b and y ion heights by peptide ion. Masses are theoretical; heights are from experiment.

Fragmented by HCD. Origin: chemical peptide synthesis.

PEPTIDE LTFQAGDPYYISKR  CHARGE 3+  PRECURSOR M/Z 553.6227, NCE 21
215.139/23 "b2"
333.700/2 "y5^2+"
390.246/2 "y3"
463.758/26 "y7^2+"
490.266/5 "b4"
503.330/4 "y4"
521.272/2 "y8^2+"
549.783/31 "y9^2+"
561.303/4 "b5"
585.301/49 "y10^2+"
649.330/38 "y11^2+"
666.393/5 "y5"
722.865/100 "y12^2+"
733.352/4 "b7"
773.388/27 "y13^2+"
926.509/7 "y7"
1098.558/1 "y9"
1169.595/2 "y10"

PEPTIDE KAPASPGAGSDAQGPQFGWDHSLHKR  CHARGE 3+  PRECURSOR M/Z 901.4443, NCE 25
175.119/20 "y1"
389.228/40 "y6^2+"
455.261/20 "b5"
882.440/40 "y15^2+"
1124.536/100 "y21^2+"
1168.052/20 "y22^2+"
1252.097/80 "y24^2+"

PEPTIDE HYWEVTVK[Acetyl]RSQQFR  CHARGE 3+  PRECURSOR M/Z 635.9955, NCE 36
175.119/9 "y1"
301.130/26 "b2"
487.209/1 "b3"
596.333/6 "y9^2+"
616.251/2 "b4"
645.867/20 "y10^2+"
665.337/5 "y5"
710.389/21 "y11^2+"
803.428/100 "y12^2+"
884.960/70 "y13^2+"

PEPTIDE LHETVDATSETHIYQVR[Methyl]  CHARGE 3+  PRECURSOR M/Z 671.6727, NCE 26
189.135/4 "y1"
251.150/46 "b2"
380.193/16 "b3"
415.238/6 "y6^2+"
465.761/7 "y7^2+"
481.241/2 "b4"
573.799/1 "y9^2+"
579.325/14 "y4"
580.309/2 "b5"
624.323/2 "y10^2+"
659.841/13 "y11^2+"
661.305/10 "b12^2+"
692.409/10 "y5"
695.336/2 "b6"
717.355/15 "y12^2+"
717.847/14 "b13^2+"
766.889/13 "y13^2+"
817.413/37 "y14^2+"
829.468/7 "y6"
881.934/100 "y15^2+"
930.516/2 "y7"
950.463/2 "y16^2+"
1146.590/5 "y9"
1184.543/4 "b11"
1247.638/2 "y10"